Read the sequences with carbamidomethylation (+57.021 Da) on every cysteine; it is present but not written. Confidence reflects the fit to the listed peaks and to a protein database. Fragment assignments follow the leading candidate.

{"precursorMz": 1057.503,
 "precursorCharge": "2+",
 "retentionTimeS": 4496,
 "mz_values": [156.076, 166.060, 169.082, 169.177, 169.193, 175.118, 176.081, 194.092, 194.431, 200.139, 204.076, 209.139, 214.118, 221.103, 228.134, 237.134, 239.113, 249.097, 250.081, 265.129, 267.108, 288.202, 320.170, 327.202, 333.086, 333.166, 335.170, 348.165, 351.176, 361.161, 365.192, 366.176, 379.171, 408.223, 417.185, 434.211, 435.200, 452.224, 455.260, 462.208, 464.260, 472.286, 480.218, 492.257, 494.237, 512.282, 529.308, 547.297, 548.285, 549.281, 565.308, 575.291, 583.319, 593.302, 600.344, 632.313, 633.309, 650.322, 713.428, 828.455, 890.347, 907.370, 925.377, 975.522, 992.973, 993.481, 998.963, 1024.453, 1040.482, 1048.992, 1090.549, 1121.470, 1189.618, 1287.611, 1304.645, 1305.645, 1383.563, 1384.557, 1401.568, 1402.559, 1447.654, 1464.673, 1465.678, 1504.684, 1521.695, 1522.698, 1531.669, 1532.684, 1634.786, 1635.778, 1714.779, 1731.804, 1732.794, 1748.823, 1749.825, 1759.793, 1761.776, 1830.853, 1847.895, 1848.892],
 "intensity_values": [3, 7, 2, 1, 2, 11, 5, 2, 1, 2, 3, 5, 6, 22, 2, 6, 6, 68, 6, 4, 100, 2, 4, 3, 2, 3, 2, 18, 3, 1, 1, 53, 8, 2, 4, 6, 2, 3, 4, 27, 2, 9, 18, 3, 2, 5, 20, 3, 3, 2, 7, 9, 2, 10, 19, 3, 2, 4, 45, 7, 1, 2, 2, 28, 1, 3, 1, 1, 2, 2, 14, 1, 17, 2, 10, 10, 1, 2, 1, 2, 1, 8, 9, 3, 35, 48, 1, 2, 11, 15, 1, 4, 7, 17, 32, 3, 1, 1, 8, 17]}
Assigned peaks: 175.118 y1; 200.139 internal-NL-CO; 209.139 internal-HV-CO; 214.118 internal-VN; 228.134 internal-NL; 237.134 internal-HV; 239.113 a2; 249.097 b2-H2O; 267.108 b2; 288.202 y2; 327.202 internal-VNL; 333.086 internal-GCD; 348.165 b3-H2O; 351.176 internal-HVN; 366.176 b3; 452.224 a4; 455.260 y4-NH3; 462.208 b4-H2O; 464.260 internal-HVNL; 472.286 y4; 480.218 b4; 512.282 y5-NH3; 529.308 y5; 565.308 a5; 575.291 b5-H2O; 583.319 y6-NH3; 593.302 b5; 600.344 y6; 632.313 b6-H2O; 650.322 b6; 713.428 y7; 828.455 y8; 907.370 b8-H2O; 925.377 b8; 975.522 y9; 992.973 y18++; 993.481 y18++ M+1; 1024.453 b9; 1048.992 precursor-NH3++; 1090.549 y10; 1121.470 b10-H2O; 1189.618 y11; 1287.611 y12-NH3; 1304.645 y12; 1305.645 y12 M+1; 1383.563 b12-H2O; 1384.557 b12-H2O M+1; 1401.568 b12; 1402.559 b12 M+1; 1447.654 y13-NH3; 1464.673 y13; 1465.678 y13 M+1; 1521.695 y14; 1522.698 y14 M+1; 1634.786 y15; 1635.778 y15 M+1; 1731.804 y16-NH3; 1732.794 y16-NH3 M+1; 1748.823 y16; 1749.825 y16 M+1; 1830.853 y17-NH3; 1847.895 y17; 1848.892 y17 M+1
Suggested sequence: EHVNLGCDVDFDIAGPSIR
Confidence: 0.99
PTMs: only the fixed ones | Cleavages seen: 17 of 18 | Order not shown by the fragments: P16-S17

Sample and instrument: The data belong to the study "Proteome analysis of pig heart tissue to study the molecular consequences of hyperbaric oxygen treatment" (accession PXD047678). Sample species: Sus scrofa domesticus. Conditions of this sample: material: heart tissue (left ventricle); treatment: control (normobaric ventilation); extract: Triton X-100 insoluble pellet (myofilaments). The digestion used trypsin. Recorded with HCD fragmentation (instrument: Q Exactive).